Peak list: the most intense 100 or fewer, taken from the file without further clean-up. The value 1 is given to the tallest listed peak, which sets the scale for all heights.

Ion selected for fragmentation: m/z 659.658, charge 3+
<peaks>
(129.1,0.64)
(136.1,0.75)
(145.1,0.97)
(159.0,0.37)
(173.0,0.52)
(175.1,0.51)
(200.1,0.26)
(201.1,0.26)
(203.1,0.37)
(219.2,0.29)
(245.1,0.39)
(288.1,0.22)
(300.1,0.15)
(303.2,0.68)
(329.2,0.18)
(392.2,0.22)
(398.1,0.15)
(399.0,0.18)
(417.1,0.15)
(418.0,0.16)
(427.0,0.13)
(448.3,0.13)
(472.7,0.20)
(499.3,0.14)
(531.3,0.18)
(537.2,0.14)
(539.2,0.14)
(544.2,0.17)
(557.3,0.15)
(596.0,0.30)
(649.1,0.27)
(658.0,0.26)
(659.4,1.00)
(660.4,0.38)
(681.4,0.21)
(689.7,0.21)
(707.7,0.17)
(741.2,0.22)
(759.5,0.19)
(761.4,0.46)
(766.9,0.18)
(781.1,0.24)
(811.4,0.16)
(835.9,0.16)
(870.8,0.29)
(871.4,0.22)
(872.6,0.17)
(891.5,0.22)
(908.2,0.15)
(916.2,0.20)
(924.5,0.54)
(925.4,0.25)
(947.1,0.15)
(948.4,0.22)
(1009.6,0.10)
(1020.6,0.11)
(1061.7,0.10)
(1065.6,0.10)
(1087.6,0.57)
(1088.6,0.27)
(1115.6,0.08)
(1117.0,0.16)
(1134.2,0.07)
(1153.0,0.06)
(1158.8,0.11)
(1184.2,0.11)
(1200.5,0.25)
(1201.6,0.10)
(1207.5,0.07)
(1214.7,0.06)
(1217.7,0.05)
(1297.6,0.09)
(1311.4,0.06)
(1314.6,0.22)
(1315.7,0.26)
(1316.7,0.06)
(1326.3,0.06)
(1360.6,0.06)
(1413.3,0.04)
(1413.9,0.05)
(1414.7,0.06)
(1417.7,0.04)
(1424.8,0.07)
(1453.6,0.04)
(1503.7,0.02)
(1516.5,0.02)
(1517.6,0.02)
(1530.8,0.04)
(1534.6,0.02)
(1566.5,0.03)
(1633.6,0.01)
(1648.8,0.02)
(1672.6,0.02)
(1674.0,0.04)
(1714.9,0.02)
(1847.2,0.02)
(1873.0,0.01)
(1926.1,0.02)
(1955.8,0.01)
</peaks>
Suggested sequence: TADEFVNLYYETIDKR [0.99]
Modifications: none; Elemental formula: C89H133N21O30; Share of listed intensity explained: 37%; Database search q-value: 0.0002
Marked peaks: 136.1 (Imm-Y), 145.1 (a2), 173.0 (b2), 175.1 (y1), 288.1 (b3), 303.2 (y2), 417.1 (b4), 531.3 (y4), 544.2 (y8^2), 707.7 (y11^2), 761.4 (y6), 781.1 (y12^2), 924.5 (y7), 925.4 (y7 13C), 1087.6 (y8), 1088.6 (y8 13C), 1200.5 (y9), 1201.6 (y9 13C), 1314.6 (y10), 1413.9 (y11)

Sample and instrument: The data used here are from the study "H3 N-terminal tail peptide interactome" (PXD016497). The sample was sourced from Xenopus laevis. Sample conditions: material: egg extract; extract: biotinylated H3.3 N-terminal tail peptide pull-down, streptavidin beads. The proteins were cleaved with trypsin. Data were collected with HCD fragmentation on Orbitrap Fusion. Low-resolution MS/MS; allow 0.5 m/z on fragment masses.